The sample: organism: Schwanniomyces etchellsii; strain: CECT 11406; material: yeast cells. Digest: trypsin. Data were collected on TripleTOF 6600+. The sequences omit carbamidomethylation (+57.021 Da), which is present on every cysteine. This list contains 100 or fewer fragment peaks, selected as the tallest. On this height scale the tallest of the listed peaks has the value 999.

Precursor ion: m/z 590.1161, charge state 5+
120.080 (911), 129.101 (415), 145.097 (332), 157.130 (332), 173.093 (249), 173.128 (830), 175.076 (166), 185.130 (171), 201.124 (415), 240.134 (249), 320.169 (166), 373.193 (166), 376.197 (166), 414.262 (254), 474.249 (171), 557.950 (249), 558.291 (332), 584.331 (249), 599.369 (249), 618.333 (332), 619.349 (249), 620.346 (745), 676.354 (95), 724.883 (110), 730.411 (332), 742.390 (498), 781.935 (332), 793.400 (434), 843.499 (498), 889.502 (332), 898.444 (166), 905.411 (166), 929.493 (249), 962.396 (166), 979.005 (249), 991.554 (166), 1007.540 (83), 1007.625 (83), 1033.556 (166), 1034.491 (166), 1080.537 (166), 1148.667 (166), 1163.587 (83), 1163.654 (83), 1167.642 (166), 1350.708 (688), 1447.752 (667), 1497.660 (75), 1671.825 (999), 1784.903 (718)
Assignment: TKITTGQLFTALSTEDVHETLSELRR (confidence 90%)
Error: -0.6 ppm; Share of listed intensity explained: 40%; Cleavages seen: 7 of 25; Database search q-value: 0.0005; Residues the ladder does not order: T1-Q7, T10-A11, S13-T14, E15-D16, V17-R26
Interpreted peaks: 120.080 [Imm-F], 557.950 [y14(3+)], 584.331 [b6-H2O], 620.346 [y10(2+)], 730.411 [b7], 742.390 [y12(2+)], 843.499 [b8], 979.005 [y17(2+)], 1350.708 [y24-NH3(2+)], 1671.825 [y14], 1784.903 [y15]